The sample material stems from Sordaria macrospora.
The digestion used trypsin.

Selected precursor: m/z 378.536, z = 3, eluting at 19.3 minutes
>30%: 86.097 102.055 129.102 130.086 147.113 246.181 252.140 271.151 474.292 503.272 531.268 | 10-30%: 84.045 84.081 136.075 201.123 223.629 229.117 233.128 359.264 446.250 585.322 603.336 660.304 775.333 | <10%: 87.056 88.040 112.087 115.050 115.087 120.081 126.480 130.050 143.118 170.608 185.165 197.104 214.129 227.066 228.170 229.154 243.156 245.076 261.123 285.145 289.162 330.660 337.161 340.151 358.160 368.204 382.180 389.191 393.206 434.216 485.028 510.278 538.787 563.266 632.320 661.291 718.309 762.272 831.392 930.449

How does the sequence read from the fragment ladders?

The uncharged mass of the precursor at m/z 378.536 (3+) is 1132.586 Da.

With water plus a proton (19.018) as the starting point, the y ladder from the C-terminus reads:
y1 147.113: +128.095 = K
y2 246.181: +99.068 = V
y3 359.264: +113.083 = L/I
y4 474.292: +115.028 = D
y5 603.336: +129.044 = E
Going from the last y ion to the whole peptide (MH+): 530.26 = a gap (residues unknown)

For the b series, read from the N-terminus and start from a proton (1.007):
b(n) 115.050: +114.043 = a mass that would fit N, or G + G
b(n) 271.151: +156.101 = R
b(n) 368.204: +97.053 = P
b(n) 531.268: +163.064 = Y
b(n) 660.304: +129.036 = E
b(n) 775.333: +115.029 = D
From: last b ion; to: whole peptide (MH+ - H2O); difference: 340.25 = a gap (residues unknown)

Partial sequence: [gap 114.043]RPYEDLVK. Leu and Ile weigh the same, so both are written L.

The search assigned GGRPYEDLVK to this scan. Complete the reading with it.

- GG: calculated 114.043, observed 114.043
The whole peptide comes to 1132.588 Da, against 1132.586 measured.

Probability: 99%
Labelled peaks:
m/z 84.05: immonium E-H2O
m/z 84.08: immonium K-NH3
m/z 86.10: immonium L/I
m/z 87.06: a2
m/z 88.04: immonium D
m/z 102.06: immonium E
m/z 112.09: immonium R-NH3
m/z 115.05: b2
m/z 129.10: y1-H2O
m/z 130.09: y1-NH3
m/z 136.08: immonium Y
m/z 147.11: y1
m/z 201.12: internal DL-CO
m/z 214.13: internal GR
m/z 227.07: internal ED-H2O
m/z 228.17: y2-H2O
m/z 229.12: internal DL
m/z 229.15: y2-NH3
m/z 233.13: internal PY-CO
m/z 243.16: a3
m/z 245.08: internal ED
m/z 246.18: y2
m/z 261.12: internal PY
m/z 271.15: b3
m/z 330.66: b6^2
m/z 340.15: internal EDL-H2O
m/z 358.16: internal EDL
m/z 359.26: y3
m/z 368.20: b4
m/z 474.29: y4
m/z 503.27: a5
m/z 510.28: y8^2
m/z 531.27: b5
m/z 538.79: y9^2
m/z 585.32: y5-H2O
m/z 603.34: y5
m/z 660.30: b6
m/z 775.33: b7